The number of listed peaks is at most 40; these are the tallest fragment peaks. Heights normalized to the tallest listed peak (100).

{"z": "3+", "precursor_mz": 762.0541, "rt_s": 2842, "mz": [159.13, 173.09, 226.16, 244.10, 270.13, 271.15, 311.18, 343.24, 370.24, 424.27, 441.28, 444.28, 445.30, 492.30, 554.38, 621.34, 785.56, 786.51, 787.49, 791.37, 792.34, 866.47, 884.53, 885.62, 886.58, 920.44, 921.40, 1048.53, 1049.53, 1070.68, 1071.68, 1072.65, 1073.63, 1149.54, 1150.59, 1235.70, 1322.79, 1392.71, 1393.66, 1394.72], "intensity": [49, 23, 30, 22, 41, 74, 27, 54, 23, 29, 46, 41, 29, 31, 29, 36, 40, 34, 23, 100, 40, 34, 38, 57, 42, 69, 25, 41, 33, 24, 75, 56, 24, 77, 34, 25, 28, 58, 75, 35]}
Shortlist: {"AAQVALGPAIGWTQEGLEAMDR": "confident, 99%"}
Calculated mass: 2283.1318 Da
Share of listed intensity explained: 54%
Backbone bonds with an ion: 12 of 21
Neutral mass: 2283.140 Da
Residues the ladder does not order: G7-I10, G11-W12, G16-L17, A19-R22
Identified fragments: 791.37 [y7]; 1149.54 [y10]; 1071.68 [y20^2]; 271.15 [b3]; 920.44 [y8]; 1392.71 [y12]; 159.13 [W immonium]; 441.28 [b5]; 1048.53 [y9]; 792.34 [y7+i]; 621.34 [y5]; 1150.59 [y10+i]; 1049.53 [y9+i]; 492.30 [y4]; 424.27 [b5-17]; 554.38 [b6]; 311.18 [y5^2]; 921.40 [y8+i]; 370.24 [b4]

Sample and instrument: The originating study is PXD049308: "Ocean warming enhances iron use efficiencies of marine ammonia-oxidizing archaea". Sample: Nitrosopumilus maritimus SCM1. Sample conditions: strain: SCM1; material: whole cells; medium: trace metal clean medium with 1 mM ammonia. Proteins were subjected to digestion with trypsin. Which instrument? Orbitrap Fusion. Fragment masses are of low resolution, good to about 0.5 m/z.